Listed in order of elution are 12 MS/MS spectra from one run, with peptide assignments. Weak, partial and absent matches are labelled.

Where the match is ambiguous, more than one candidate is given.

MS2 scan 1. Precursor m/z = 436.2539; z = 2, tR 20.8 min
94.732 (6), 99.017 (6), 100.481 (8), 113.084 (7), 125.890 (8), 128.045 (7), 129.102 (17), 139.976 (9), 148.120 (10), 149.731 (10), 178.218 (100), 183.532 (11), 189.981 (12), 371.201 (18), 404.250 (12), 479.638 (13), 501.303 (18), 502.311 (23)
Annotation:
y1-H2O	129.102
b3	371.201
y4	404.250
y5	501.303
Putative IDs:
  GAK[GG]PGVTK, fairly confident, 90%

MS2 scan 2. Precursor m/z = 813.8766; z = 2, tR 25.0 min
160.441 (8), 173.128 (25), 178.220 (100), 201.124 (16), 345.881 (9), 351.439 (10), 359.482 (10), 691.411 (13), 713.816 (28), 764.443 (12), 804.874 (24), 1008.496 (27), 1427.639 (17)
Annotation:
a2	173.128
b2	201.124
y5	691.411
y12++	713.816
parent-H2O++	804.874
y8	1008.496
Putative IDs:
  SLSDSESDDSK[GG]SKK, doubtful, 30%
  SLSDSESDDSKSK[GG]K, doubtful, 30%

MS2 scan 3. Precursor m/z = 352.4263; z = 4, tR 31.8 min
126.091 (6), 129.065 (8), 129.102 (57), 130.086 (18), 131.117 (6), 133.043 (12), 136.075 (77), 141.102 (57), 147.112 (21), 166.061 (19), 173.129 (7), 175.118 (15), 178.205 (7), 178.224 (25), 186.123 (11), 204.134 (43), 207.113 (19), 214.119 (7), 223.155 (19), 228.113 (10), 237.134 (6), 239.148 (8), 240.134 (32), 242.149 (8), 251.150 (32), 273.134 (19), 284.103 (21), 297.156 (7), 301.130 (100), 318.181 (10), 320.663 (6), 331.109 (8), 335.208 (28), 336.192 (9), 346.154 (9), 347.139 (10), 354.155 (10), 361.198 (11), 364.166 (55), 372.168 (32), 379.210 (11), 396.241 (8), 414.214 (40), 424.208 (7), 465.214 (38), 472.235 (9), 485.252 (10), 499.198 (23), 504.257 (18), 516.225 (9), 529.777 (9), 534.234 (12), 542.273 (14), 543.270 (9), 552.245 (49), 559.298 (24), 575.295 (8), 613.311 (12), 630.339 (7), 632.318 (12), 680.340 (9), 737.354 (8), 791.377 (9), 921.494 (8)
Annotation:
y1-H2O	129.102
y1-NH3	130.086
imm C(cam)	133.043
imm Y	136.075
y1	147.112
y2-H2O	186.123
y2	204.134
a2	207.113
y3-H2O	346.154
y3-NH3	347.139
b3-H2O	354.155
y3	364.166
b3	372.168
HLQ internal	379.210
YHL internal	414.214
y4	465.214
b4	485.252
y5-H2O	534.234
YHLQ internal	542.273
y5	552.245
b5	613.311
Putative IDs:
  AYHLQK[GG]STC[Carbamidomethyl]GK, confident, 99%

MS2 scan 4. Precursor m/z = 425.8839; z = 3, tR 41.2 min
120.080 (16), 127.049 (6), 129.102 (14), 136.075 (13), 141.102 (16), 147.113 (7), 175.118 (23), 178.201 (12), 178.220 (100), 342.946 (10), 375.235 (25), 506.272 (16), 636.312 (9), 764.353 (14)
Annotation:
a2	141.102
y1	175.118
y3	375.235
y4	506.272
y6	764.353
Putative IDs:
  APTK[GG]EEMSLR, fairly confident, 90%

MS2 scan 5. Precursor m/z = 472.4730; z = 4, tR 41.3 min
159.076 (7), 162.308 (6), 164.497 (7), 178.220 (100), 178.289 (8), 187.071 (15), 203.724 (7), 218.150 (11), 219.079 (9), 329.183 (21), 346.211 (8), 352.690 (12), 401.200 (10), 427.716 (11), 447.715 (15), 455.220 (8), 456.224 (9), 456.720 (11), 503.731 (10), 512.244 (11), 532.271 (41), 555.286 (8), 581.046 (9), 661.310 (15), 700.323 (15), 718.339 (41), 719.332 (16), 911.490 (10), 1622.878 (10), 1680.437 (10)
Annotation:
y2	218.150
y3-NH3	329.183
y3	346.211
b6++	447.715
y5	532.271
y6	661.310
y7-H2O	700.323
y7	718.339
Putative IDs:
  K[GG]YKDMNQFGEGEQAK, tentative, 55%
  KYK[GG]DMNQFGEGEQAK, doubtful, 30%

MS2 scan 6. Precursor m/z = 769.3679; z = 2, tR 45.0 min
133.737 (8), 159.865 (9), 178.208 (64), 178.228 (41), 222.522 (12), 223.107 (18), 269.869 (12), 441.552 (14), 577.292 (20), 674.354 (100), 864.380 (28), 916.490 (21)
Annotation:
a2	223.107
y5	577.292
y6	674.354
b6	864.380
y7	916.490
Putative IDs:
  SYENQK[GG]PPFDAK, fairly confident, 90%

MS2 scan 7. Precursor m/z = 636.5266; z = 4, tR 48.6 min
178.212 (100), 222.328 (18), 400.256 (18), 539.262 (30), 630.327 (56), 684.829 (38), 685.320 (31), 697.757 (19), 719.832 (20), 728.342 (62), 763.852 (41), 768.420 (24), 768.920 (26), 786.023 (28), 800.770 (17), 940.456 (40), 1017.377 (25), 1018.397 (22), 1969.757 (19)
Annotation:
y9++	539.262
y12++	684.829
y13-NH3++	719.832
y13++	728.342
y14++	763.852
y8	940.456
b12	1017.377
Putative IDs:
  GMGGHGYGGAGDASSGFHGGHFVHMR, tentative, 60%

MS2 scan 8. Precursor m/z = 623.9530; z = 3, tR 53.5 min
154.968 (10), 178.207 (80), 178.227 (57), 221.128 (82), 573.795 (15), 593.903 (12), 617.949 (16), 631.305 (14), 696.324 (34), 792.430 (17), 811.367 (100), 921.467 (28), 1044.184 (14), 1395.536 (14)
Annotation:
a2	221.128
parent-H2O+++	617.949
y10++	696.324
y5	792.430
y12++	811.367
y6	921.467
Putative IDs:
  TFTEMDSHEEK[GG]VFR, fairly confident, 90%

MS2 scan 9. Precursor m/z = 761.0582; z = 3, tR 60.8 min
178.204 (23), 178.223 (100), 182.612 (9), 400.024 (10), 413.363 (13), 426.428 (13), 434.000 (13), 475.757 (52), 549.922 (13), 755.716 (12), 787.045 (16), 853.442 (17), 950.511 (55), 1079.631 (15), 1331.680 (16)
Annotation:
y9++	475.757
y8	853.442
y9	950.511
b12	1331.680
Putative IDs:
  ALK[GG]ALQDMSSTAPPAPQPSTR, tentative, 60%

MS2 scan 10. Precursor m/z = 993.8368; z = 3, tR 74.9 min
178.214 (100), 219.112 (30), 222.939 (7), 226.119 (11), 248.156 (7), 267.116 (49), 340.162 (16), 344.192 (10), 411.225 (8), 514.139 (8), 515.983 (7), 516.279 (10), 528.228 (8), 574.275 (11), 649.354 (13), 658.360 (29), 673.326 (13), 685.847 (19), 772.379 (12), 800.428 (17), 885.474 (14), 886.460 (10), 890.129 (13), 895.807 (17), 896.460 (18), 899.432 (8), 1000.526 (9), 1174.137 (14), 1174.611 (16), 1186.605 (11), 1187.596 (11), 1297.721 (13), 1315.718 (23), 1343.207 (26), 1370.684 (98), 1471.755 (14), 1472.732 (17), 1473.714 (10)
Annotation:
y2	248.156
a2	267.116
PQN internal	340.162
y3	411.225
ATK[GG]T internal	516.279
PQNPH internal	574.275
y5	673.326
y12++	685.847
y6	772.379
y7	885.474
y23+++	895.807
y10	1186.605
y23++	1343.207
y12	1370.684
y13	1471.755
Putative IDs:
  YMPQNPHIIATK[GG]TPSSDVLVFDYTK, fairly confident, 90%

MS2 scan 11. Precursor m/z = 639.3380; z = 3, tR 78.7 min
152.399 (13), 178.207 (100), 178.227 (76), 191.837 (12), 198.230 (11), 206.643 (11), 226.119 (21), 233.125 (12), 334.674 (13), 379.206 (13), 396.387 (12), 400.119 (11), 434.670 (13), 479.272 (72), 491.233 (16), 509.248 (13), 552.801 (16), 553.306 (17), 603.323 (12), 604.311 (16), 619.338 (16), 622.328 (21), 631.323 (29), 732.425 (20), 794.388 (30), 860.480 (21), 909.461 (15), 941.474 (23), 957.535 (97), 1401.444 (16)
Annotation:
b2	226.119
y7++	479.272
y8++	552.801
y8++ isotope	553.306
y4	619.338
b5-H2O	631.323
y5	732.425
b6-H2O	794.388
y6	860.480
y7	957.535
Putative IDs:
  QPYFIYFPQIK[GG]TEK, leaning, 65%
  QPYFIYFPQIKTEK[GG], doubtful, 25%

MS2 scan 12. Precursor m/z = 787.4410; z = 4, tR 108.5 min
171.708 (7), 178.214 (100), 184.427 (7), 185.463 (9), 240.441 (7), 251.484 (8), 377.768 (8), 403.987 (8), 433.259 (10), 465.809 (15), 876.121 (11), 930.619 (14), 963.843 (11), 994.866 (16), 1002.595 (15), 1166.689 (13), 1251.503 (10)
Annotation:
y8++	465.809
y8	930.619
y17++	1002.595
Putative IDs:
  K[GG]C[Carbamidomethyl]SAAALDVLANVYRDELLPHILPLLK, tentative, 60%

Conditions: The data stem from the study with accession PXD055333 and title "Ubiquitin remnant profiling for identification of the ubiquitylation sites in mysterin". Sample source (organism): Homo sapiens. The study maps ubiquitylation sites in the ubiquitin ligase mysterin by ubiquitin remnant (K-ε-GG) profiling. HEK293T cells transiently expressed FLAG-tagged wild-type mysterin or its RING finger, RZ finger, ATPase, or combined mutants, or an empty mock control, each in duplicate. Experimental condition: strain: HEK293T; material: cells; genotype: mysterin RING finger mutant (H4014N) overexpression; extract: K-ε-GG ubiquitin remnant peptide enrichment. Protease used: trypsin. The spectra come from Orbitrap Fusion Lumos, and fragmentation was by HCD.